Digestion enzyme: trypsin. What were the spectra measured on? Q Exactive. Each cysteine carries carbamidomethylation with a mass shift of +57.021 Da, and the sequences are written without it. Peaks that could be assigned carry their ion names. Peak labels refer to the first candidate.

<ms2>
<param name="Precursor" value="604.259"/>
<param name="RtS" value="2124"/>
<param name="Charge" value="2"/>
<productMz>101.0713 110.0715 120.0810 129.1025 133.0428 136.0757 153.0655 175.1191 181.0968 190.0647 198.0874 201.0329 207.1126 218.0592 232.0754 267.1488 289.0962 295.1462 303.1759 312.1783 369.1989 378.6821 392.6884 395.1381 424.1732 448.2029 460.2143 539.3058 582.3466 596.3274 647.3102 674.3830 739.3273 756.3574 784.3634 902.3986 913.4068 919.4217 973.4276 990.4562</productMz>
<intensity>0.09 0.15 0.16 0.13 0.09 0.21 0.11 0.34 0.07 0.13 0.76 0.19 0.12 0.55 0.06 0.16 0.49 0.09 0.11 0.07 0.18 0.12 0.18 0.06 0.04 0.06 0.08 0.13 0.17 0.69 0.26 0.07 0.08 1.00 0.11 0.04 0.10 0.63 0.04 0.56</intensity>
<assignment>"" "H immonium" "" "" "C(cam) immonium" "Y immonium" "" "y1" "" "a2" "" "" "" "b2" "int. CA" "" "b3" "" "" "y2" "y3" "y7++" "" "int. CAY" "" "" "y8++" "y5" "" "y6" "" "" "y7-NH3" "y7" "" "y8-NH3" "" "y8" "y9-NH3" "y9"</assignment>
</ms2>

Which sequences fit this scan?
* GCAYCGGLGHR | 99%

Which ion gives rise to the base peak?
The peak at m/z 756.3574 comes from y7, that is, the last 7 residues (CGGLGHR), charge 1+.